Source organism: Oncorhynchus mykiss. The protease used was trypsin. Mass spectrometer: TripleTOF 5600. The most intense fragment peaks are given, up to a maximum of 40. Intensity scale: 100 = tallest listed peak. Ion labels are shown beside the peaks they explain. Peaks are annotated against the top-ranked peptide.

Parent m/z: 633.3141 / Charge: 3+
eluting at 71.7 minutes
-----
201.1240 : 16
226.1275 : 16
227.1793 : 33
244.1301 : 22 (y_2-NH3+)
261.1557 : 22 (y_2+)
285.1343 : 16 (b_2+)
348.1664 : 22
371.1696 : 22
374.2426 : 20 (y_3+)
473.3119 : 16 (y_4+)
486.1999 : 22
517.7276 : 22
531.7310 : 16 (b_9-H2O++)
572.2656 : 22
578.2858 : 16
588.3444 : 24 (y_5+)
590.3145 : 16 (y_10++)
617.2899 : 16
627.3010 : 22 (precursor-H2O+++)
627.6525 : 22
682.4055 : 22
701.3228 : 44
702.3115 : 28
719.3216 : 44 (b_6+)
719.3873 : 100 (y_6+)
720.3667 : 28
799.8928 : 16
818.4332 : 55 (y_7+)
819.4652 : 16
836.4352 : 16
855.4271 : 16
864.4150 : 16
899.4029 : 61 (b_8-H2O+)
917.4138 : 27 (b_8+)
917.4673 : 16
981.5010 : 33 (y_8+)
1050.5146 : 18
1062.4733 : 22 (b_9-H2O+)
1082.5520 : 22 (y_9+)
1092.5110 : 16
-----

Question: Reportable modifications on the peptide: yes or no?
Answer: No modifications to list.

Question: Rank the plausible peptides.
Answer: FHEASFPTYVMDVINK
Confidence: 99%

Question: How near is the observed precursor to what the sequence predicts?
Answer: theoretical_mz=633.3100; error=+6.6 ppm.

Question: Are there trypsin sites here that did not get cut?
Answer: It has none.

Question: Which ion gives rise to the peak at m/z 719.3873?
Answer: Assignment for m/z 719.3873: y_6+, i.e. the last 6 residues (MDVINK), charge 1+.